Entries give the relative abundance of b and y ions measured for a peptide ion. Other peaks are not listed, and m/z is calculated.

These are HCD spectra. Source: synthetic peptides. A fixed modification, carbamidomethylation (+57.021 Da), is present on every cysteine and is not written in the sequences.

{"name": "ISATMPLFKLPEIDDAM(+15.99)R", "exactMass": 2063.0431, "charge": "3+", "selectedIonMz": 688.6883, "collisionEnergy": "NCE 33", "peakList": [[175.1190,223,"y1"],[201.1234,345,"b2"],[373.2082,80,"b4"],[393.1915,121,"y3"],[481.7160,128,"y8^2"],[508.2184,111,"y4"],[538.2581,38,"y9^2"],[601.3014,24,"b6"],[602.3055,34,"y10^2"],[623.2454,70,"y5"],[675.8397,107,"y11^2"],[732.3818,70,"y12^2"],[736.3294,137,"y6"],[780.9081,369,"y13^2"],[846.4284,93,"y14^2"],[865.3720,62,"y7"],[896.9523,28,"y15^2"],[932.4708,129,"y16^2"],[962.4247,999,"y8"],[975.9868,146,"y17^2"],[989.5488,95,"b9"],[1075.5088,228,"y9"],[1102.6329,34,"b10"],[1203.6038,88,"y10"],[1350.6722,31,"y11"]]}

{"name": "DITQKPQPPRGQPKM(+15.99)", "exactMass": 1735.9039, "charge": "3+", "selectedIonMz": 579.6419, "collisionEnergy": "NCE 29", "peakList": [[166.0532,405,"y1"],[229.1183,250,"b2"],[294.1482,20,"y2"],[330.1660,114,"b3"],[391.2010,55,"y3"],[458.2245,53,"b4"],[463.7475,111,"y8^2"],[576.3032,999,"y10^2"],[586.3195,24,"b5"],[609.8331,15,"b11^2"],[640.3506,356,"y11^2"],[673.8624,189,"b12^2"],[704.3799,147,"y12^2"],[722.3888,22,"b13^2"],[754.9037,444,"y13^2"],[786.4363,470,"b14^2"],[811.4308,27,"b7"],[811.4458,27,"y14^2"],[926.4877,86,"y8"],[1151.5990,33,"y10"]]}

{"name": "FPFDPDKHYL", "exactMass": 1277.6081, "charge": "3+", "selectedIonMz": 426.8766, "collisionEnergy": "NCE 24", "peakList": [[132.1019,39,"y1"],[245.1284,96,"b2"],[280.6632,25,"y4^2"],[295.1652,68,"y2"],[386.7030,659,"y6^2"],[392.1969,8,"b3"],[432.2242,39,"y3"],[444.2165,33,"y7^2"],[492.7323,32,"b8^2"],[507.2238,225,"b4"],[517.7507,227,"y8^2"],[566.2771,999,"y9^2"],[574.2640,27,"b9^2"],[675.3461,28,"y5"],[719.3035,16,"b6"],[772.3988,128,"y6"],[847.3985,11,"b7"],[887.4258,69,"y7"],[1034.4941,21,"y8"]]}

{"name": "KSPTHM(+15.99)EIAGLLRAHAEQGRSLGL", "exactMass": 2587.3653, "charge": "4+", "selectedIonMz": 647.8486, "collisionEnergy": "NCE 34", "peakList": [[132.1019,216,"y1"],[157.0972,62,"b3^2"],[189.1234,56,"y2"],[216.1343,114,"b2"],[276.1505,79,"b5^2"],[349.6682,97,"b6^2"],[414.1895,191,"b7^2"],[470.7315,61,"b8^2"],[506.2500,43,"b9^2"],[534.2833,53,"y10^2"],[550.3129,26,"y16^3"],[551.2936,99,"b5"],[569.8018,30,"y11^2"],[602.3621,71,"y6"],[620.3246,53,"b17^3"],[647.8448,410,"b12^2"],[647.8524,410,"y12^2"],[680.0336,36,"y19^3"],[704.3944,325,"y13^2"],[725.7199,187,"y20^3"],[730.4206,143,"y7"],[759.4025,82,"y21^3"],[760.9364,82,"y14^2"],[761.4139,60,"b14^2"],[763.0623,31,"b21^3"],[789.4471,659,"y15^2"],[791.7534,220,"y22^3"],[820.7640,168,"y23^3"],[824.9657,999,"y16^2"],[859.4632,102,"y8"],[881.5078,284,"y17^2"],[930.5003,73,"y9"],[946.0291,287,"y18^2"],[1019.5468,78,"y19^2"],[1138.5963,31,"y11"],[1138.6001,31,"y21^2"]]}

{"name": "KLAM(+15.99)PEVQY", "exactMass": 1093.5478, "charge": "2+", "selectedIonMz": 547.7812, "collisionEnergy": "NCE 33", "peakList": [[182.0812,999,"y1"],[230.6330,41,"b4^2"],[242.1863,28,"b2"],[310.1397,150,"y2"],[313.2234,101,"b3"],[343.6807,365,"b6^2"],[393.2149,48,"b7^2"],[409.2082,40,"y3"],[460.2588,728,"b4"],[557.3116,80,"b5"],[635.3035,112,"y5"],[686.3542,872,"b6"],[785.4226,879,"b7"],[913.4811,310,"b8"]]}